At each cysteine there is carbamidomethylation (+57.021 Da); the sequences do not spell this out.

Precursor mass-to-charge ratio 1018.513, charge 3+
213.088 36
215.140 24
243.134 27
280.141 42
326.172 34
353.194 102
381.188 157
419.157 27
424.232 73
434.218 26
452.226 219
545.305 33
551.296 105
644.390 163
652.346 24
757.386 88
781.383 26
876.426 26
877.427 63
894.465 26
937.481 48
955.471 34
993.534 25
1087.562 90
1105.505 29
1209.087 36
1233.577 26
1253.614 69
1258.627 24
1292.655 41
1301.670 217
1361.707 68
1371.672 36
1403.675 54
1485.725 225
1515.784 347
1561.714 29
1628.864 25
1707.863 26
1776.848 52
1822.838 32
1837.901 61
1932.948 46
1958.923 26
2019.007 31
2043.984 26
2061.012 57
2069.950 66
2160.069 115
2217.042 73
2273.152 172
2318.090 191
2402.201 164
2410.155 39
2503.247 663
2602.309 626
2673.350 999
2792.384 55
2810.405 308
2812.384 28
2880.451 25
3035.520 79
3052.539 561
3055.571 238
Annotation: 644.39 [y5]; 1105.51 [y9]; 1233.58 [y10 +Q]; 1403.68 [y12 +GL]; 1776.85 [y15 +PFE]; 1932.95 [y16 +R]; 2061.01 [y17 +Q]; 2160.07 [y18 +V]; 2273.15 [y19 +L]; 2402.20 [y20 +E]; 2503.25 [y21 +T]; 2602.31 [y22 +V]; 1301.67 [y22(2+)]; 2673.35 [y23 +A]; 2810.41 [y24 +H]; 937.48 [y24(3+)]; 381.19 [b4]; 452.23 [b5 +A]; 551.30 [b6 +V]; 652.35 [b7 +T]; 781.38 [b8 +E]; 894.47 [b9 +L]; 993.53 [b10 +V]; 1707.86 [b16]; 2410.16 [b22]; 2043.98 [y17-17]; 1292.66 [y22-18(2+)]; 2792.38 [y24-18]; 434.22 [b5-18]; 353.19 [a4]; 424.23 [a5]; 215.14 [EL-28 internal]; 243.13 [EL internal]; 280.14 [AAH internal]
First choice: TAAHAVTELVQRPFEGLQGECDWVALR
Assignment confidence: near certain
Molecular formula: C134H209N39O41S; Intensity explained: 64%; Bond coverage: 15 of 26; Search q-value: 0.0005; Measured neutral mass: 3052.517 Da

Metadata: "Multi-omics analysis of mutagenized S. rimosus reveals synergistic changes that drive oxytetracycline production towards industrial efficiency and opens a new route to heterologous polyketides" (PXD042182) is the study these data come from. Species sampled: Streptomyces rimosus subsp. rimosus. Experimental condition: material: cells. The protease here was trypsin. These spectra were measured on Q Exactive HF. These are deconvoluted peaks, so an ion of higher charge, the precursor included, can appear at its 1+ m/z.